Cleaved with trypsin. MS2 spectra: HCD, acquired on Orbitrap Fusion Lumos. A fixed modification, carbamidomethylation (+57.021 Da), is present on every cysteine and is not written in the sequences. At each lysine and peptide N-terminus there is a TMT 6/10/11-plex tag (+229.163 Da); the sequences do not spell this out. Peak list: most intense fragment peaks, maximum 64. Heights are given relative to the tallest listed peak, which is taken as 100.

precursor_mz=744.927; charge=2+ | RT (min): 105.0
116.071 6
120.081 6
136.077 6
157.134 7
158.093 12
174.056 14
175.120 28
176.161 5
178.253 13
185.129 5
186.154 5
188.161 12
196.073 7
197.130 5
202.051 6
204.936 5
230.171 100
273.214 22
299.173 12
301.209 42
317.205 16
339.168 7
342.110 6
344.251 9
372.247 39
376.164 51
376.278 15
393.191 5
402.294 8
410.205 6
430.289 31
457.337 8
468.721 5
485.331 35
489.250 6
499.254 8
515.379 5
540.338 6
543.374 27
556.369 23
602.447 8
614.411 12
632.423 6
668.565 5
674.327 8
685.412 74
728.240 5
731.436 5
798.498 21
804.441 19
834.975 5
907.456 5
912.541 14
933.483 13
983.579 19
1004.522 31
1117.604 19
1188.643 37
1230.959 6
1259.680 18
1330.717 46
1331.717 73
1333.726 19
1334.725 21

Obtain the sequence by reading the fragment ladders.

Precursor neutral mass is 1487.839 Da (m/z 744.927, charge state 2+).

The y series is read from the C-terminus and starts from water plus a proton (19.018):
y1 175.120: +156.102 = R
y? 393.191: +218.071 = perhaps A + M(+15.99), or M + S (order unknown)
y? 804.441: +411.250 = residues left unassigned
y? 933.483: +129.042 = E
y? 1004.522: +71.039 = A
y? 1117.604: +113.082 = L/I
y? 1188.643: +71.039 = A
Remainder from the last y ion to MH+: 300.20 = A with the terminal +229.16

The b ladder begins at 1.007 (a proton) and is read from the N-terminus:
b1 301.209: +300.202 = A with the terminal +229.16
b2 372.247: +71.038 = A
b3 485.331: +113.084 = L/I
b4 556.369: +71.038 = A
b5 685.412: +129.043 = E
b6 798.498: +113.086 = L/I
b7 912.541: +114.043 = N
b8 983.579: +71.038 = A
End of the b ladder to MH+ - H2O: 487.26 = residues left unassigned

b 983.579 plus y 393.191 differs from the neutral mass plus two protons by 113.08 = L/I

Reading, N- to C-terminus: AALAELNAL<218.071>R (unresolved stretches are given as masses). I and L are not distinguished.

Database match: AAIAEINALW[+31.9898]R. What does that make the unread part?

The gap of 218.071 is W[+31.9898], calculated 218.069.
The whole peptide comes to 1487.830 Da, against 1487.839 measured.

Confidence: 0.90
Annotation:
mz,ion
230.171,cleaved tag
685.412,b5
376.164,y2-NH3
301.209,b1
372.247,b2
1188.643,y10
485.331,b3
1004.522,y8
175.120,y1
556.369,b4
273.214,a1
798.498,b6
804.441,y6
1117.604,y9
983.579,b8
912.541,b7
933.483,y7
299.173,internal INA
158.093,y1-NH3
344.251,a2
457.337,a3
674.327,y5-NH3
157.134,internal AI-CO
489.250,y3-NH3
393.191,y2
185.129,internal AI